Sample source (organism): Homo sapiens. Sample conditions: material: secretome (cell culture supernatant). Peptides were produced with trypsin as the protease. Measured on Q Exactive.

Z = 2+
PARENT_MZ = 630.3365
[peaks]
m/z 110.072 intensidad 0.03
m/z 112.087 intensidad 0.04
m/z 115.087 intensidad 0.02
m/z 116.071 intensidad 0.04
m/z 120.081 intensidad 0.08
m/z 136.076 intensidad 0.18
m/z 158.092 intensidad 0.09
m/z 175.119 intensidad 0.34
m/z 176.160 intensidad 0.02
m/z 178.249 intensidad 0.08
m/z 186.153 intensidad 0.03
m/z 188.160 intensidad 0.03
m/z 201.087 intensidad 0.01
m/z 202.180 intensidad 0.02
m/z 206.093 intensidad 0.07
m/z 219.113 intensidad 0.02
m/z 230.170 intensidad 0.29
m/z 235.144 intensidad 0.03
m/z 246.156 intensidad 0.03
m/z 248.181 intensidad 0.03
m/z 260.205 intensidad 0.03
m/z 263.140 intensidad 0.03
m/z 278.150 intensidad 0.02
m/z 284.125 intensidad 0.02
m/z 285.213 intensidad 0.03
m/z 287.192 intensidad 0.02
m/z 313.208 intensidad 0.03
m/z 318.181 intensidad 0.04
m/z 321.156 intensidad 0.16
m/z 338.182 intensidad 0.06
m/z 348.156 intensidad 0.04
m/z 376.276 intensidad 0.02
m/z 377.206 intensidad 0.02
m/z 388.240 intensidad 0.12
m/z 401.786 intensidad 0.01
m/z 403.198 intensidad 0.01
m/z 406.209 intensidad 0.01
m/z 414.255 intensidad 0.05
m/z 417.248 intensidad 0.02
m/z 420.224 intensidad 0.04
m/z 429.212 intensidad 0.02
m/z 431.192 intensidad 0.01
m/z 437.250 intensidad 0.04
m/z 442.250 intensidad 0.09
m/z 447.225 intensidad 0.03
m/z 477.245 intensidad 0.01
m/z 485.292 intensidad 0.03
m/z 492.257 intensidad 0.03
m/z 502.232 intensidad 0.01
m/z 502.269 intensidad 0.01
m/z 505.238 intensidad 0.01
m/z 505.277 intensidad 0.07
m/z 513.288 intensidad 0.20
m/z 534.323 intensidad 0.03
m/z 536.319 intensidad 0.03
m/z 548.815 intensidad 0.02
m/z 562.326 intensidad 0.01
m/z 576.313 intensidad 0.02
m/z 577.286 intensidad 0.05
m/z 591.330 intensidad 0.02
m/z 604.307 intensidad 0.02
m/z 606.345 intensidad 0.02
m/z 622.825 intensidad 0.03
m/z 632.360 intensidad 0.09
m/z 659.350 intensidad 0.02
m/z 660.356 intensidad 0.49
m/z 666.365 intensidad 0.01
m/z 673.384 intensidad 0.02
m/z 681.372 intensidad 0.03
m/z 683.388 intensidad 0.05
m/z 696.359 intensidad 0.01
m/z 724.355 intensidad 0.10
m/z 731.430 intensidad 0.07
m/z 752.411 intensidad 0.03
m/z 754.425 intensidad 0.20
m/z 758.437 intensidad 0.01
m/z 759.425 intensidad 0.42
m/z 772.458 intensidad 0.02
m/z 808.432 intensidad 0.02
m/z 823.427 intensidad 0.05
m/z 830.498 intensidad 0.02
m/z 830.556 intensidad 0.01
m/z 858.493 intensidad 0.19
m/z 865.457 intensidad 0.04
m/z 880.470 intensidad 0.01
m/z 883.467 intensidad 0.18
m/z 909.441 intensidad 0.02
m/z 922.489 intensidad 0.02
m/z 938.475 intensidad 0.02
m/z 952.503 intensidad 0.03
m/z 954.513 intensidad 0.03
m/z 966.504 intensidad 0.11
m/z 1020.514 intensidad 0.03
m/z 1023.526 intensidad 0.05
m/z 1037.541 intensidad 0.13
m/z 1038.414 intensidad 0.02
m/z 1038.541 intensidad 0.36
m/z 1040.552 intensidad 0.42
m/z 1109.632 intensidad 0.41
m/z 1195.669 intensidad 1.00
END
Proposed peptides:
#1 [+229.1629]-M[+15.9949]EAFVVYR (confidence 99%)
Modified residues: a TMT 6/10/11-plex tag on the N-terminus and oxidation on M1 | Intensity explained: 46% | Backbone bonds with an ion: 7 of 7 | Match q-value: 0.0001 | Protein match: Prostaglandin reductase 1 (PTGR1, Q14914) | Position in protein: 267-274 | Protein's organism: Homo sapiens | Neutral mass: 1258.658 Da | Order taken from the database: none
Fragment matches: 660.356 b4-CH4SO, 759.425 b5-CH4SO, 175.119 y1, 230.170 whole tag, 513.288 b3-CH4SO, 754.425 y6, 858.493 b6-CH4SO, 136.076 Y immonium, 883.467 y7, 321.156 y2-NH3, 724.355 b4, 158.092 y1-NH3, 442.250 b2-CH4SO, 120.081 F immonium, 338.182 y2, 683.388 y5, 577.286 b3, 823.427 b5, 420.224 y3-NH3, 437.250 y3, 348.156 int. EAF, 112.087 R-NH3 immonium, 865.457 y7-H2O, 318.181 int. AFV, 447.225 int. EAFV, 536.319 y4, 377.206 b1, 417.248 int. AFVV, 922.489 b6, 696.359 a4, 666.365 y5-NH3